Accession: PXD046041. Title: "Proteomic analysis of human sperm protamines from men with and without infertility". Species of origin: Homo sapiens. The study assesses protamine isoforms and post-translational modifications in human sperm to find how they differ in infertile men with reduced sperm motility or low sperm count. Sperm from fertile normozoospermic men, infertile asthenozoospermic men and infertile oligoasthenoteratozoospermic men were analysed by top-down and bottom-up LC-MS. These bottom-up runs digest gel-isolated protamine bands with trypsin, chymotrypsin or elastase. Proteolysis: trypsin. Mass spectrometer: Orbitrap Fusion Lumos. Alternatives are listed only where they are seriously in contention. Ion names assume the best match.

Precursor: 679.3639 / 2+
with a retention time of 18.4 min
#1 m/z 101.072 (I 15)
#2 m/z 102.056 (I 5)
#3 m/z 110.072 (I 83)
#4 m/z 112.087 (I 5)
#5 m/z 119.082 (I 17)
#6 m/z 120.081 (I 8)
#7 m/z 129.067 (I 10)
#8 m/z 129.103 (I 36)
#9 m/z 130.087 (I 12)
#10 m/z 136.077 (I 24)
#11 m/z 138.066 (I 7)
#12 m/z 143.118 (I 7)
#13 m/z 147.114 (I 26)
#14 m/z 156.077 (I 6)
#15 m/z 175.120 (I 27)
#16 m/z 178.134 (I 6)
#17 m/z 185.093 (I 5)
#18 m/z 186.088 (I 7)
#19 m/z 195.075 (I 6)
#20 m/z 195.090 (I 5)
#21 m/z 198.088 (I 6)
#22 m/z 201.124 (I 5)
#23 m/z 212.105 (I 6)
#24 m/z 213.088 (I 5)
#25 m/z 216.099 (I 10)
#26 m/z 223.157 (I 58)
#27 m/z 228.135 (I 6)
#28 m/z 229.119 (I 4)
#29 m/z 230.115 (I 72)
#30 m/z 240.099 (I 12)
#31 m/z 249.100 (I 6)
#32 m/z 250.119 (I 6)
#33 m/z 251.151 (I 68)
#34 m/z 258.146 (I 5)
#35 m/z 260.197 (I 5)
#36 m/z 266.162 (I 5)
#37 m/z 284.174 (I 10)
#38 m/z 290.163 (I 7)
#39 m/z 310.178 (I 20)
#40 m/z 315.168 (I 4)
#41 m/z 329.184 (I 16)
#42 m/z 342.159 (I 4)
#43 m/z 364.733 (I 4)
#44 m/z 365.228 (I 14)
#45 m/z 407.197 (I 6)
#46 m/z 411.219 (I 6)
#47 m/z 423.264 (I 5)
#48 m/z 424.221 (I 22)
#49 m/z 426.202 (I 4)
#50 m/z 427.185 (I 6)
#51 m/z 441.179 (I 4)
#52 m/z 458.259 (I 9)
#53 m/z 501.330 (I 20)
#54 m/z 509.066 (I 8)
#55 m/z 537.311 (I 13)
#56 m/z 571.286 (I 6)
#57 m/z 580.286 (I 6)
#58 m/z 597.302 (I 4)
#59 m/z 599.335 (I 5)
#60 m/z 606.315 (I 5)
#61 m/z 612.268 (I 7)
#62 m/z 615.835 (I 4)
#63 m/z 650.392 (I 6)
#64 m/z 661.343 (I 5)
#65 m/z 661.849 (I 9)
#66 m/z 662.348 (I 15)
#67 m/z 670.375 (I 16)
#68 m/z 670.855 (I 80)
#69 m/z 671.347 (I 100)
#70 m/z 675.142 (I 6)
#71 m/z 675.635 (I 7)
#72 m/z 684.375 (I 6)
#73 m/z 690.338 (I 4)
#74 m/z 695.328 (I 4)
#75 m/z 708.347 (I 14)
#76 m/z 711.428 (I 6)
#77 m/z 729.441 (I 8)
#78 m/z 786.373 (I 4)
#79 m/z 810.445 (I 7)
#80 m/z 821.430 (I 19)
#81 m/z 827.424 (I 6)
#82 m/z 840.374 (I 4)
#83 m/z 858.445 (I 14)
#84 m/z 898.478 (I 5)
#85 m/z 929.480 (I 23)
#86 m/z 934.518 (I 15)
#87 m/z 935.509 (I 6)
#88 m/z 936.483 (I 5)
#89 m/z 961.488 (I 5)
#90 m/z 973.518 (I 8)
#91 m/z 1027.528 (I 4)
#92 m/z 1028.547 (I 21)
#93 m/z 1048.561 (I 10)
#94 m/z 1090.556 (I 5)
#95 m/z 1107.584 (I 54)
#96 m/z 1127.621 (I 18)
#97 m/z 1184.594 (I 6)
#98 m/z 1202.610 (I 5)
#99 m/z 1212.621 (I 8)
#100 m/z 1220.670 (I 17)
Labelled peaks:
ion	m/z
Imm-H	110.072
prec-17^2	670.855
b2	251.151
a2	223.157
y10	1107.584
y1-18	129.103
y1	147.114
Imm-Y	136.077
y3	424.221
y2	310.178
b8	821.430
y11	1220.670
b9	934.518
Imm-Q	101.072
b7	708.347
y4	537.311
y1-17	130.087
b10	1048.561
internal SQ	216.099
b3-18	290.163
b6	580.286
y3-17	407.197
y5	650.392
b8^2	411.219
internal SQ-18	198.088
internal LN	228.135
y10-17	1090.556
b11^2	606.315
b7-18	690.338
internal LGGS	315.168
Candidate sequences: {"HLGGSQQLLNYK": "firm"}
Mods: none | Calculated mass: 1356.7150 Da | Precursor error: -1.3 ppm | Intensity explained: 48% | Backbone bonds with an ion: 8 of 11 | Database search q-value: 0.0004 | Protein: Semenogelin-2 (SEMG2, Q02383) | Location: 99-110 | Organism: Homo sapiens | Peptide ends: one end was not made by the enzyme | Stretches of unproven order: G3-Q6